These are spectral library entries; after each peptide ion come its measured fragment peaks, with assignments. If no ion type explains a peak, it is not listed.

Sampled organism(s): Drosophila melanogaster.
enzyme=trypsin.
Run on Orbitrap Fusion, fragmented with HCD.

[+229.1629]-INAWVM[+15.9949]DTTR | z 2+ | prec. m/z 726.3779
158.092:4 [y1-NH3]
159.091:6 [imm. W]
175.119:18 [y1]
230.170:46 [whole tag]
259.139:11 [y2-NH3]
276.166:6 [y2]
315.259:17 [a1]
343.254:17 [b1]
360.187:4 [y3-NH3]
372.166:3 [int. NAW]
377.213:39 [y3]
429.301:5 [a2]
457.296:16 [b2]
475.214:2 [y4-NH3]
492.240:5 [y4]
500.339:9 [a3]
528.333:24 [b3]
575.277:4 [y5-CH4SO]
674.346:5 [y6-CH4SO]
686.418:16 [a4]
694.379:100 [p-CH4SO++]
714.412:27 [b4]
785.486:19 [a5]
813.481:17 [b5]
860.425:7 [y7-CH4SO]
896.518:4 [b6-CH4SO]
931.462:6 [y8-CH4SO]
1011.545:16 [b7-CH4SO]
1045.505:21 [y9-CH4SO]
1158.588:6 [b8-H2O]
Confidence: very high

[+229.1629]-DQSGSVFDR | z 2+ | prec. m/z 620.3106
120.081:21 [imm. F]
158.092:13 [y1-NH3]
175.119:100 [y1]
230.170:73 [whole tag]
235.107:4 [int. FD-CO]
263.102:5 [int. FD]
273.119:16 [y2-NH3]
290.145:5 [y2]
345.196:42 [b1]
420.187:14 [y3-NH3]
437.214:5 [y3]
445.260:8 [a2]
473.255:15 [b2]
532.292:6 [a3]
560.287:9 [b3]
605.305:4 [y5-H2O]
611.305:9 [p-H2O++]
617.308:17 [b4]
623.313:4 [y5]
676.345:17 [a5]
680.336:9 [y6]
686.329:17 [b5-H2O]
704.340:60 [b5]
767.367:12 [y7]
775.414:18 [a6]
785.398:10 [b6-H2O]
803.409:31 [b6]
877.415:8 [y8-H2O]
878.399:11 [y8-NH3]
895.426:45 [y8]
950.477:9 [b7]
1065.507:24 [b8]
Confidence: very high